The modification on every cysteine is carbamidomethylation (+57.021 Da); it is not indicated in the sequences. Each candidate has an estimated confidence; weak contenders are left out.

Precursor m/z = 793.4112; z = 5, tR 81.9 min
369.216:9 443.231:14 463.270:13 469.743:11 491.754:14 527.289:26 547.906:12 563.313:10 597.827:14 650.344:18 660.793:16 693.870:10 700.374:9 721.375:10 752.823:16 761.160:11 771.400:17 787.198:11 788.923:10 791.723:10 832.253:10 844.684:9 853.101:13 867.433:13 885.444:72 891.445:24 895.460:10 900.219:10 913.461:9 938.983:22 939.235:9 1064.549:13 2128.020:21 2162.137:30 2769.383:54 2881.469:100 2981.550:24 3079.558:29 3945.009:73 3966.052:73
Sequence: LPTGPYAANPVIVNALDKLFILHADHEQNCSTSTVR isolated at M+1
Reliability: 80%
Alternatives: LPTGPYAANPVIVN(+0.98)ALDKLFILHADHEQNCSTSTVR, 10%
Either deamidation, or the instrument picked a heavier isotope.
Peak assignments (first sequence): 563.313 y5 | 650.344 y6 | 752.823 y13^2 | 547.906 y14^3 | 2128.020 y18 | 2881.469 y25 | 1064.549 y28^3 | 369.216 b4 | 700.374 b7 | 771.400 b8 | 885.444 b9 | 867.433 b9-18

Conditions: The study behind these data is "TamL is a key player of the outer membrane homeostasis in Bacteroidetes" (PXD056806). Species sampled: Flavobacterium johnsoniae. Sample conditions: medium: CYE medium. enzyme=trypsin. Spectra from timsTOF Pro.